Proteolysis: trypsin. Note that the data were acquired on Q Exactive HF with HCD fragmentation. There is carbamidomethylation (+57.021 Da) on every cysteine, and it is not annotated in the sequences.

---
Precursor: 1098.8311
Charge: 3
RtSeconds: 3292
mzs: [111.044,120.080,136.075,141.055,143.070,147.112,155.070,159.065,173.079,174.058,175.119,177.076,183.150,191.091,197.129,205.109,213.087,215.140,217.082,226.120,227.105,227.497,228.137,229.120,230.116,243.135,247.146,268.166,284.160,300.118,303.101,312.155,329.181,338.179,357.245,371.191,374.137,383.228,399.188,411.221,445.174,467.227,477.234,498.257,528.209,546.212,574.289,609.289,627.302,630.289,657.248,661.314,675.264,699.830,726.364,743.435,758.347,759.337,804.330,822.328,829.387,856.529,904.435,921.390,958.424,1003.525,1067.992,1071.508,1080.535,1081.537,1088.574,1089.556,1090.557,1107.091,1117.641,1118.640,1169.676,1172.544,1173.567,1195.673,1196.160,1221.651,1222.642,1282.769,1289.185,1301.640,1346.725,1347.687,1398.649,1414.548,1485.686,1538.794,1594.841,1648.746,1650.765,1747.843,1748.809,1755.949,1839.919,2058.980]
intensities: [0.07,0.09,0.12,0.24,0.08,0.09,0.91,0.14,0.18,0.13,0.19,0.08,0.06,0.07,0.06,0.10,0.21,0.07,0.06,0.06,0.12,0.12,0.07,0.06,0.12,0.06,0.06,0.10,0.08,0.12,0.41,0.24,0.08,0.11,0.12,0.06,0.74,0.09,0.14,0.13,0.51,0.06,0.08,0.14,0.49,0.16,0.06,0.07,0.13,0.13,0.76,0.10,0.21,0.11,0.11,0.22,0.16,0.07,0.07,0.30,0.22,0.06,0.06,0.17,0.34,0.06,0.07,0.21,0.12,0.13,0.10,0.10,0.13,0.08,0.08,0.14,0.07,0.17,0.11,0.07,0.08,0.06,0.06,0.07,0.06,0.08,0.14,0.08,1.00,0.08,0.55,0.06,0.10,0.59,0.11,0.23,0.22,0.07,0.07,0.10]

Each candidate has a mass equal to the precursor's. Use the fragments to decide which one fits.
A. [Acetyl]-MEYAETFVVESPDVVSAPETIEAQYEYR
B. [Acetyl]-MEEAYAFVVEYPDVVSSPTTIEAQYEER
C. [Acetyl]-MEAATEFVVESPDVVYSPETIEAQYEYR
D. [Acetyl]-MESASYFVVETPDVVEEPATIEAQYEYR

Choose C, [Acetyl]-MEAATEFVVESPDVVYSPETIEAQYEYR.

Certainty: almost certain
Peak annotations: 175.119 y1, 338.179 y2, 467.227 y3, 630.289 y4, 758.347 y5, 829.387 y6, 958.424 y7, 1071.508 y8, 1172.544 y9, 1398.649 y11, 699.830 y11^2, 1485.686 y12, 1648.746 y13, 2058.980 y17, 174.058 b1, 303.101 b2, 374.137 b3, 445.174 b4, 675.264 b6, 822.328 b7, 921.390 b8, 528.209 b5-H2O, 657.248 b6-H2O, 804.330 b7-H2O, 197.129 internal TI-H2O, 213.087 internal PD, 215.140 internal TI, 217.082 internal ES, 227.105 internal PE, 229.120 internal VE, 243.135 internal IE, 300.118 internal SPD, 312.155 internal PDV, 399.188 internal SPDV, 411.221 internal PDVV, 477.234 internal TEFV, 574.289 internal PDVVY, 661.314 internal PDVVYS, 120.080 imm. F, 136.075 imm. Y